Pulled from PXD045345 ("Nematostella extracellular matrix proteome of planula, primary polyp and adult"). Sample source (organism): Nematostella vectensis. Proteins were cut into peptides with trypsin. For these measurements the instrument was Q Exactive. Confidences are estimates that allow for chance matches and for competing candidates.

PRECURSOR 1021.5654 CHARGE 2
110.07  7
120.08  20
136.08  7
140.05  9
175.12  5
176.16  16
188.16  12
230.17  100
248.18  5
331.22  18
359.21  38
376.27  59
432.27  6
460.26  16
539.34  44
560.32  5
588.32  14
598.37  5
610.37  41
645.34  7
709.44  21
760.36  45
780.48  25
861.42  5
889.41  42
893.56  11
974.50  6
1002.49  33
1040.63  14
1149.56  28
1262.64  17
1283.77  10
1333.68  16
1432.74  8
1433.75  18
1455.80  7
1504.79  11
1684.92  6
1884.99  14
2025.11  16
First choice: (+229.16)-ETQGDEIFLAVAYK(+229.16) (0.99)
Mods: a TMT 6/10/11-plex tag on the N-terminus and a TMT 6/10/11-plex tag on K14; Chemical formula: C88[13C]8H150N18[15N]2O28; Calculated mass: 2041.1138 Da; Error: +1.2 ppm; Intensity explained: 82%; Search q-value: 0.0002; Source protein: DED domain-containing protein (NEMVEDRAFT_v1g215101, A7SNU7); Observed mass: 2041.116 Da
Assigned peaks:
110.07  7 "unknown"
120.08  20 "imm. F"
136.08  7 "imm. Y"
140.05  9 "unknown"
175.12  5 "unknown"
176.16  16 "unknown"
188.16  12 "unknown"
230.17  100 "tag ion"
248.18  5 "unknown"
331.22  18 "a1"
359.21  38 "b1"
376.27  59 "y1"
432.27  6 "a2"
460.26  16 "b2"
539.34  44 "y2"
560.32  5 "a3"
588.32  14 "b3"
598.37  5 "unknown"
610.37  41 "y3"
645.34  7 "b4"
709.44  21 "y4"
760.36  45 "b5"
780.48  25 "y5"
861.42  5 "a6"
889.41  42 "b6"
893.56  11 "y6"
974.50  6 "a7"
1002.49  33 "b7"
1040.63  14 "y7"
1149.56  28 "b8"
1262.64  17 "b9"
1283.77  10 "unknown"
1333.68  16 "b10"
1432.74  8 "b11"
1433.75  18 "unknown"
1455.80  7 "unknown"
1504.79  11 "unknown"
1684.92  6 "unknown"
1884.99  14 "unknown"
2025.11  16 "unknown"